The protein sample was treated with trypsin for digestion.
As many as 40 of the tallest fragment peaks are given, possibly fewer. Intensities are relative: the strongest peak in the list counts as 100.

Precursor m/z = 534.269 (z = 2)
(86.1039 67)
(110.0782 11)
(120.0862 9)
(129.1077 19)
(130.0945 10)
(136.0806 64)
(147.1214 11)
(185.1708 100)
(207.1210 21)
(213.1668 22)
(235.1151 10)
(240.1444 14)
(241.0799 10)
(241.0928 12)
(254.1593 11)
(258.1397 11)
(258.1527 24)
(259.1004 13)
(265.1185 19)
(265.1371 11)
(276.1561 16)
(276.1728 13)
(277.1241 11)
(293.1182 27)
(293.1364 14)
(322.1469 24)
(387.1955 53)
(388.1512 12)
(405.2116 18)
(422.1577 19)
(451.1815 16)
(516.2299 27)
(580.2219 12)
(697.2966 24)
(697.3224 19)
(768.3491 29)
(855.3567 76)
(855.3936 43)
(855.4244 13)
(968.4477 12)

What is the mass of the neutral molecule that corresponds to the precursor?
Multiplying (m/z − 1.00728) by 2 gives a neutral mass of 1066.523 Da.

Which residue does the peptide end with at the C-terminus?
Lysine (K).

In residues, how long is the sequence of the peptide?
The peptide is 9 residues long.

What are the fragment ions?
276.1561	y(2)+ +EK
697.2966	y(5)+ +YEE
768.3491	y(6)+ +A
855.3567	y(7)+ +S
968.4477	y(8)+ +L
258.1397	y(2)-H2O+
516.2299	y(4)-H2O+
451.1815	internal-SAYE

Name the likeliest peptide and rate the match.
VLSAYEEEK
Confidence: secure, 99%